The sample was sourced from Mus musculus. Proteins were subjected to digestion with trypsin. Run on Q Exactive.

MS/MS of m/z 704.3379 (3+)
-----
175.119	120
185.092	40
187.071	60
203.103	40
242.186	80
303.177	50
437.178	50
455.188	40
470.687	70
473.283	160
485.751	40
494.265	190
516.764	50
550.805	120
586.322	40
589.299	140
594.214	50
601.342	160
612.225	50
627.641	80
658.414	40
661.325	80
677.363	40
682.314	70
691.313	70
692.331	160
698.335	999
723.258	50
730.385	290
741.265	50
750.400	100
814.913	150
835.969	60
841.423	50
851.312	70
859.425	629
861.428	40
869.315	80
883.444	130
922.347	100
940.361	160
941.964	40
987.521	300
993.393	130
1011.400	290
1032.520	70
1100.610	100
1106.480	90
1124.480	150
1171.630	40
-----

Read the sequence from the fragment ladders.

From precursor m/z 704.3379 and charge 3+, the neutral mass comes to 2109.992 Da.

In the y series, reading runs from the C-terminus and begins at water plus a proton (19.018):
y1 175.119: +156.101 = R
y2 303.177: +128.058 = Q
y4 473.283: +170.106 = a gap, perhaps A + V, or G + L/I
y5 601.342: +128.059 = Q
y6 730.385: +129.043 = E
y7 859.425: +129.040 = E
y8 987.521: +128.096 = K
y9 1100.610: +113.089 = L/I
y10 1171.630: +71.020 = A
Delta mass, final y ion to intact peptide (MH+): 939.37 = residues not identified by this step

b series, read from the N-terminus, beginning at a proton (1.007):
b ion 612.225: +611.218 = residues not identified by this step
b ion 741.265: +129.040 = E
b ion 869.315: +128.050 = Q
b ion 940.361: +71.046 = A
b ion 1011.400: +71.039 = A
b ion 1124.480: +113.080 = L/I

Reading, N- to C-terminus: [gap 611.218]EQAALKEEQ[gap 170.106]QR (unresolved stretches are given as masses). Read L as L or I.

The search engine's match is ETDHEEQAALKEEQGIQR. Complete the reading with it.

ETDHE weighs 611.219, for the gap of 611.218.
GI weighs 170.106, for the gap of 170.106.
Its calculated mass is 2109.993 Da, and the precursor gives 2109.992.

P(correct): 99%
Annotated peaks:
698.335 precursor-H2O 3+
859.425 y7
987.521 y8
730.385 y6
1011.400 b9
494.265 y8 2+
473.283 y4
601.342 y5
940.361 b8
814.913 y14 2+
1124.480 b10
589.299 y15 3+
883.444 y15 2+
993.393 b9-H2O
175.119 y1
550.805 y9 2+
750.400 y13 2+
922.347 b8-H2O
1100.610 y9
1106.480 b10-H2O
242.186 internal LK
627.641 y16 3+
661.325 y17 3+
869.315 b7
470.687 b8 2+
682.314 b12-H2O 2+
691.313 b12 2+
851.312 b7-H2O
303.177 y2
594.214 b5-H2O
612.225 b5
723.258 b6-H2O
741.265 b6
841.423 y7-H2O
203.103 a2
485.751 y8-NH3 2+
586.322 y10 2+
677.363 y12-NH3 2+
1171.630 y10